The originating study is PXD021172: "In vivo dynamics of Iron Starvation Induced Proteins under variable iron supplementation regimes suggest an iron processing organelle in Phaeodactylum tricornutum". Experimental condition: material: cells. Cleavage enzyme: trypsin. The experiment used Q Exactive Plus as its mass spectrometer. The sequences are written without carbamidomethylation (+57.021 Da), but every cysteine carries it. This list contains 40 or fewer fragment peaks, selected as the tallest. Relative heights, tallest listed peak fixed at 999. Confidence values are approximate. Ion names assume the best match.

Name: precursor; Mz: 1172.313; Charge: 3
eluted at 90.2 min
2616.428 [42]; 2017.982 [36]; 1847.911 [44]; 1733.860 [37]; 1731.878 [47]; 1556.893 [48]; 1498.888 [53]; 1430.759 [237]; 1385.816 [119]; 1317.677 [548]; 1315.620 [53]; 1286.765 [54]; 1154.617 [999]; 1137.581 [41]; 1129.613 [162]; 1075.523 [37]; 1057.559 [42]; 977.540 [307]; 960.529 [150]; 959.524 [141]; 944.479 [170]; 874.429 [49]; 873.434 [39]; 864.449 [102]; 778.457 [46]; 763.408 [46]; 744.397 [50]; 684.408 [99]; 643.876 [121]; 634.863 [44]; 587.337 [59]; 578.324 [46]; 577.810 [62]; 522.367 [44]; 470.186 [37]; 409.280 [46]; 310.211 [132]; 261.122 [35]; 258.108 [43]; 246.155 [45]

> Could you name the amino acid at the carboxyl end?
Residue: arginine (R).

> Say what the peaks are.
246.155 -> y2 +AR, 744.397 -> y6, 873.434 -> y7 +E, 944.479 -> y8 +A, 1057.559 -> y9 +L, 1154.617 -> y10 +P, 577.810 -> y10^2+, 1317.677 -> y11 +Y, 1430.759 -> y12 +L, 1731.878 -> y15 +SDV, 258.108 -> b2 +EQ, 763.408 -> b7, 864.449 -> b8 +T, 977.540 -> b9 +I, 587.337 -> b11^2+ +PV, 643.876 -> b12^2+ +L, 1385.816 -> b13 +V, 1498.888 -> b14 +L, 778.457 -> b15^2+ +G, 1137.581 -> y10-NH3, 959.524 -> b9-H2O, 578.324 -> b11-H2O^2+, 634.863 -> b12-H2O^2+, 684.408 -> b13-H2O^2+, 261.122 -> internal YP, 310.211 -> internal IPV, 409.280 -> internal PVLV, 522.367 -> internal PVLVL, 960.529 -> b9-H2O isotope

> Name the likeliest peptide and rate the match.
EQVLGHVTIPVLVLGIDSDVLYPLAEQQELAR
How sure: confident